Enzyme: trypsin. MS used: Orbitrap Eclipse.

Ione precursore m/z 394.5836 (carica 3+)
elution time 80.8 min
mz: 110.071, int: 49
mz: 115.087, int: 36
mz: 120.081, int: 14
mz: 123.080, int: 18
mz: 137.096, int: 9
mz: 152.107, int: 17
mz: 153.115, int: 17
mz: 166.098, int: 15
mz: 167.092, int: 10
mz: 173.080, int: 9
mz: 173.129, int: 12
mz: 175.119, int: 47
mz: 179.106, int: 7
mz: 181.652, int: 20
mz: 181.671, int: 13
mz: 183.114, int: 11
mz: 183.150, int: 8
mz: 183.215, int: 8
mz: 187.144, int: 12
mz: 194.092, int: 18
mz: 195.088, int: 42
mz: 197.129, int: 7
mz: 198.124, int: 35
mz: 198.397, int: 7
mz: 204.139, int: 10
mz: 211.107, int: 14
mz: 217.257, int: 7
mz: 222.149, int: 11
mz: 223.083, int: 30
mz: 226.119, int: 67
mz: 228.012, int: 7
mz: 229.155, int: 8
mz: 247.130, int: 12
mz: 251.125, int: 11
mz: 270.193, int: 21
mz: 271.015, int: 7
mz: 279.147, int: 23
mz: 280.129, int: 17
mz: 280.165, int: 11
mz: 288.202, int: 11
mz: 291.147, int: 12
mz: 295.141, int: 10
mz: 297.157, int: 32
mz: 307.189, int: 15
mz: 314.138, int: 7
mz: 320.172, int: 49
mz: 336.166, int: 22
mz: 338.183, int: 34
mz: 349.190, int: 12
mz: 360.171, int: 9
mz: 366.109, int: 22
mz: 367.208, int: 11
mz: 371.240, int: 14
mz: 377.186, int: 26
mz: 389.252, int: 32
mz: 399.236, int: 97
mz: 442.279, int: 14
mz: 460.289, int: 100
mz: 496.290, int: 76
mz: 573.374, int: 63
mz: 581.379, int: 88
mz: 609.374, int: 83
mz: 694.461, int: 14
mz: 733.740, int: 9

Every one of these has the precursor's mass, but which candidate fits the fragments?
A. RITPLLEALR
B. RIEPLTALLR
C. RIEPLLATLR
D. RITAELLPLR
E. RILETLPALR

RIEPLLATLR, listed as C. Per candidate, the matched b and y ions number 6 for A, 7 for B, 9 for C, 5 for D and 4 for E.

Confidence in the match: 99%
Annotated peaks: 460.289 (y_4), 399.236 (b_3), 581.379 (a_5), 609.374 (b_5), 496.290 (b_4), 573.374 (y_5), 175.119 (y_1), 389.252 (y_3), 270.193 (b_2), 442.279 (y_4-H2O), 371.240 (a_3), 288.202 (y_2)